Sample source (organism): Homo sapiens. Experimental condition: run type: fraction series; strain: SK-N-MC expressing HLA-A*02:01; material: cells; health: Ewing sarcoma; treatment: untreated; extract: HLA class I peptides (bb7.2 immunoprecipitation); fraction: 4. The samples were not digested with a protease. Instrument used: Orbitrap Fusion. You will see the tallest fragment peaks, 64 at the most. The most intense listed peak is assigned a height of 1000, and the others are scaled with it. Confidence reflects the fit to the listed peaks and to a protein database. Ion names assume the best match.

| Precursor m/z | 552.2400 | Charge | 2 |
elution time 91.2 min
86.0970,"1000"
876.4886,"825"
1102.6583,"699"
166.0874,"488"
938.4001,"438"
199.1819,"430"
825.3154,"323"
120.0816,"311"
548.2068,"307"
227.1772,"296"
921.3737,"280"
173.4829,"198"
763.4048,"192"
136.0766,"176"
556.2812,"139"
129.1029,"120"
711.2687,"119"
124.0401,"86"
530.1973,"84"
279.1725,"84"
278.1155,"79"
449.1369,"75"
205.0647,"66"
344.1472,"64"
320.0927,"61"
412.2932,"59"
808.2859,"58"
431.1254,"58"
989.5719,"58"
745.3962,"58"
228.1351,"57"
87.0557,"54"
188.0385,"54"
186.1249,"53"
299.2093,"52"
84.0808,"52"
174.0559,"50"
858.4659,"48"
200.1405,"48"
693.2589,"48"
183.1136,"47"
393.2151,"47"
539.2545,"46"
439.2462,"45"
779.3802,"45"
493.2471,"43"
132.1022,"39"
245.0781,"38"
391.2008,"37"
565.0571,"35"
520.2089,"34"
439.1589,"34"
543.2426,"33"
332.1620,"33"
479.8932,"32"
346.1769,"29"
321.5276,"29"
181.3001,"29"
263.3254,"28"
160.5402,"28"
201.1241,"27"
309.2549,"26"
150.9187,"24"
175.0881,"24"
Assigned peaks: y1 = 166.0874, y2 = 279.1725, y3 = 393.2151, y4 = 556.2812, b2 = 205.0647, b3 = 320.0927, b4 = 449.1369, b5 = 548.2068, b6 = 711.2687, b7 = 825.3154, b8 = 938.4001, y4-NH3 = 539.2545, b4-H2O = 431.1254, b5-H2O = 530.1973, b6-H2O = 693.2589, b7-NH3 = 808.2859, b8-NH3 = 921.3737, a5 = 520.2089, p-H2O++ = 543.2426, internal-NL-CO = 200.1405, internal-NL = 228.1351, internal-DE = 245.0781, internal-YN = 278.1155, internal-DEV = 344.1472, internal-YNL = 391.2008, immonium L/I = 86.0970, immonium N = 87.0557, immonium F = 120.0816, immonium Y = 136.0766
Ranked matches: {"GM(+15.99)DEVYNLF": 0.99}
PTMs: oxidation on M2 | Monoisotopic mass: 1102.4641 Da | Error: +1.2 ppm | Backbone bonds with an ion: 7 of 8 | Organism: Homo sapiens | Measured neutral mass: 1102.465 Da